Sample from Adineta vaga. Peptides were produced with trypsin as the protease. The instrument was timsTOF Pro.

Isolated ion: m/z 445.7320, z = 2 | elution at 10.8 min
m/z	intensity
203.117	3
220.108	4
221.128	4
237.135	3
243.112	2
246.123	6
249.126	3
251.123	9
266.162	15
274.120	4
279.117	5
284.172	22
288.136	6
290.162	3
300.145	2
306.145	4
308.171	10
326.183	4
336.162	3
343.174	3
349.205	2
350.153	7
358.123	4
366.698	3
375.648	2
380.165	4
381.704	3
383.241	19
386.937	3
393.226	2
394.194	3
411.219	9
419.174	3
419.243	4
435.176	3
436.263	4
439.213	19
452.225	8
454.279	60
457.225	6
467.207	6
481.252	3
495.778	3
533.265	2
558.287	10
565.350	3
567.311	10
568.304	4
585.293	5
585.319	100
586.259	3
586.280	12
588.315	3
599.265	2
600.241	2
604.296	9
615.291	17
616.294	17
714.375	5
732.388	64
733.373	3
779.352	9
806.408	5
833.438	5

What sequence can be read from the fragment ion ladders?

Since the precursor at m/z 445.7320 has charge 2+, its neutral mass is 889.449 Da.

The y ladder begins at 19.018 (water plus a proton) and is read from the C-terminus:
y2 284.172: +265.154 = tentatively H + K, order unknown
y3 383.241: +99.069 = V
y4 454.279: +71.038 = A
y5 585.319: +131.040 = M
y6 732.388: +147.069 = F
y7 833.438: +101.050 = T
From the end of the y ladder to the whole peptide (MH+): 57.02 = G

Putting the steps together: GTFMAV[265.154 Da]. This is not a full sequence.

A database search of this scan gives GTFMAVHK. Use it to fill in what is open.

The gap of 265.154 is HK, calculated 265.154.
The whole peptide comes to 889.448 Da, against 889.449 measured.

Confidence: 0.99
Fragment annotation: 284.172 y2; 383.241 y3; 454.279 y4; 585.319 y5; 732.388 y6; 366.698 y6++; 833.438 y7; 306.145 b3; 266.162 y2-H2O; 288.136 b3-H2O; 419.174 b4-H2O; 221.128 int. TF-CO; 237.135 int. VH; 249.126 int. TF; 251.123 int. FM-CO; 279.117 int. FM; 308.171 int. AVH; 350.153 int. FMA; 380.165 int. TFM; 439.213 int. MAVH